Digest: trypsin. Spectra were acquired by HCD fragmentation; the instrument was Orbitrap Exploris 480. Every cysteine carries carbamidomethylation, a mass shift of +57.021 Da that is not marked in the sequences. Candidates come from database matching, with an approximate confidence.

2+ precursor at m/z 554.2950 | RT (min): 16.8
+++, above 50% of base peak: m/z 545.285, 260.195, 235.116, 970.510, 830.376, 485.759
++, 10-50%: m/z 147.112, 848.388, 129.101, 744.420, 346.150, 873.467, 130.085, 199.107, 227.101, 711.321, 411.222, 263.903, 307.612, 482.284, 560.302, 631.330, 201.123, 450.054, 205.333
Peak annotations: 147.11: y1 +K, 260.20: y2 +L, 560.30: y5 +GQD, 631.33: y6 +A, 744.42: y7 +L, 873.47: y8 +E, 970.51: y9 +P, 485.76: y9^2+, 235.12: b2 +HP, 848.39: b8, 129.10: y1-H2O, 130.09: y1-NH3, 346.15: b3-H2O, 830.38: b8-H2O, 545.29: prec-H2O^2+, 199.11: int. PE-CO, 227.10: int. PE, 411.22: int. PELA
Peptide candidates:
* HPELAGQDLK	very strong
PTMs: none | Formula: C48H78N14O16 | Theoretical neutral mass: 1106.5720 Da | Matched intensity: 89% | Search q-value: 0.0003